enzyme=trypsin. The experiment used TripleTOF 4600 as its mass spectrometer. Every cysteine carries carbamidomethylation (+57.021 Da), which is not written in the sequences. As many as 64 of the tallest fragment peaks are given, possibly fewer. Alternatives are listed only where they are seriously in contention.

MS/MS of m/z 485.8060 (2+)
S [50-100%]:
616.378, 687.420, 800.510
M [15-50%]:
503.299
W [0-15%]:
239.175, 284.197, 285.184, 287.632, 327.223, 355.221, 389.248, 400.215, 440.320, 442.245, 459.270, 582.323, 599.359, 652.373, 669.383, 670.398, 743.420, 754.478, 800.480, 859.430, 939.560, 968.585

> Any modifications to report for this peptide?
No, nothing to report.

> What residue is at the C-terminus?
R, arginine.

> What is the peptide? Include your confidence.
GIIALNTLR - 99%

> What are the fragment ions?
687.420	y6
800.510	y7
616.378	y5
503.299	y4
284.197	b3
389.248	y3
599.359	y5-NH3
670.398	y6-NH3

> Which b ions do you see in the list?
b3.

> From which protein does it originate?
Distal membrane arm assembly component 2 like L homeolog (dmac2l.L, Q32NR0), residues 154 to 162.

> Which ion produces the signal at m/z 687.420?
m/z 687.420 = y6; the last 6 residues (ALNTLR), charge 1+.